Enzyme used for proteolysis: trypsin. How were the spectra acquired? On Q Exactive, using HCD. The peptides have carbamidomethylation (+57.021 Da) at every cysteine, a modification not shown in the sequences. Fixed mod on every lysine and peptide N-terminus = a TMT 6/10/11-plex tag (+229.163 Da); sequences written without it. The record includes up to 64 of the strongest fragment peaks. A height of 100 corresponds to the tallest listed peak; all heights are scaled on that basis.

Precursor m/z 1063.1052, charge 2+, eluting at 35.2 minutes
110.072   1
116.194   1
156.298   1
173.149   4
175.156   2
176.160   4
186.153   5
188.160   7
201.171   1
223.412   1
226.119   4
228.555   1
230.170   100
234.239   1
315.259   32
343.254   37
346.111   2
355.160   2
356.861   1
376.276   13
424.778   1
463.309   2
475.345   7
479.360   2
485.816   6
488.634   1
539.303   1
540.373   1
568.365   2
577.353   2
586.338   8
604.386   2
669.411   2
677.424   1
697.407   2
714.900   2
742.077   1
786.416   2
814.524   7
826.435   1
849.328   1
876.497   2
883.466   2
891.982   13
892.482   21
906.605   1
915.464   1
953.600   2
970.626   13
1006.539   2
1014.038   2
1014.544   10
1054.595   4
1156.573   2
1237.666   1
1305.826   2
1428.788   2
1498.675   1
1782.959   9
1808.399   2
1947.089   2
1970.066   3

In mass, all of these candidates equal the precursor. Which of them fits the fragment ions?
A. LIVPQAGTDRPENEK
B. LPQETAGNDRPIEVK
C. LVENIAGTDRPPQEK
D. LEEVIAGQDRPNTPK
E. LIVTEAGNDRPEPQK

B - LPQETAGNDRPIEVK. Compare the matched b and y ions: 4 for A, 12 for B, 4 for C, 4 for D and 4 for E.

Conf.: 0.99
Peaks accounted for: 226.119 (int. PQ), 230.170 (intact tag), 315.259 (a1+), 343.254 (b1+), 355.160 (int. PQE), 376.276 (y1+), 475.345 (y2+), 540.373 (a3+), 568.365 (b3+), 604.386 (y3+), 669.411 (a4+), 697.407 (b4+), 714.900 (y11++), 814.524 (y5+), 883.466 (y14-NH3++), 891.982 (y14++), 892.482 (y14++ iso1), 953.600 (y6-NH3+), 970.626 (y6+), 1054.595 (precursor-NH3++), 1428.788 (y11+), 1782.959 (y14+)